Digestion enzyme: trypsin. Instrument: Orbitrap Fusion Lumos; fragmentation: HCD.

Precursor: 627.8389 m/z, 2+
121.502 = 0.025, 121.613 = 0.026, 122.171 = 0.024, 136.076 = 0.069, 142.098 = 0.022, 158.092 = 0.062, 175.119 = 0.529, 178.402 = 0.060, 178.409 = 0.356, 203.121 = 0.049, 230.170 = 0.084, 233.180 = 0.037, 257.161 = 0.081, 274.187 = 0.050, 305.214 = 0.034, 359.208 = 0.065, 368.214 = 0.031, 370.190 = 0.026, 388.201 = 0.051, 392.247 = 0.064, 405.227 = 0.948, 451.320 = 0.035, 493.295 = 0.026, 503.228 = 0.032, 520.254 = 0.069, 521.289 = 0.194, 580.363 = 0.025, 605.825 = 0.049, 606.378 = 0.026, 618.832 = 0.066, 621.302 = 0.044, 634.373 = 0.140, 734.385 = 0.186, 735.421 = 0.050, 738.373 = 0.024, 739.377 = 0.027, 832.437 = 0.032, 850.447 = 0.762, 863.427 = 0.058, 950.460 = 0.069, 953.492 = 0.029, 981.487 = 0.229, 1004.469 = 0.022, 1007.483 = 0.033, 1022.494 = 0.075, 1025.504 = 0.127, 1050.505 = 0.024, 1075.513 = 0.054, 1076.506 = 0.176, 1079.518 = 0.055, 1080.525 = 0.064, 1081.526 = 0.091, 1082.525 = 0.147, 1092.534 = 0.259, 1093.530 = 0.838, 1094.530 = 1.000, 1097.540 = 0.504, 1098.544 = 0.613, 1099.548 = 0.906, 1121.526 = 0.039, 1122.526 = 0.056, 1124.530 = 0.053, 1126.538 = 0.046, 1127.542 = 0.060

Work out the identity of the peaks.
175.119 -> y1 +R; 274.187 -> y2 +V; 405.227 -> y3 +M; 520.254 -> y4 +D; 621.302 -> y5 +T; 734.385 -> y6 +I; 863.427 -> y7 +E; 392.247 -> b1 +(tmtpro)-S; 521.289 -> b2 +E; 634.373 -> b3 +I; 735.421 -> b4 +T; 850.447 -> b5 +D; 981.487 -> b6 +M; 158.092 -> y1-NH3; 257.161 -> y2-NH3; 388.201 -> y3-NH3; 503.228 -> y4-NH3; 832.437 -> b5-H2O; 493.295 -> a2; 606.378 -> a3; 953.492 -> a6; 618.832 -> p-H2O++; 305.214 -> intact tag

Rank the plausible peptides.
(tmtpro)-SEITDMVR
Confidence in the match: high

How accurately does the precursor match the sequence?
Calc. m/z 627.8378, error +1.8 ppm.

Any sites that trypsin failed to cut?
No site was missed.

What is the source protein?
Type II inositol 1,4,5-trisphosphate 5-phosphatase (INPP5B, P32019), residues 296 to 303.

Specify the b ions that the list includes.
b1, b2, b3, b4, b5 and b6.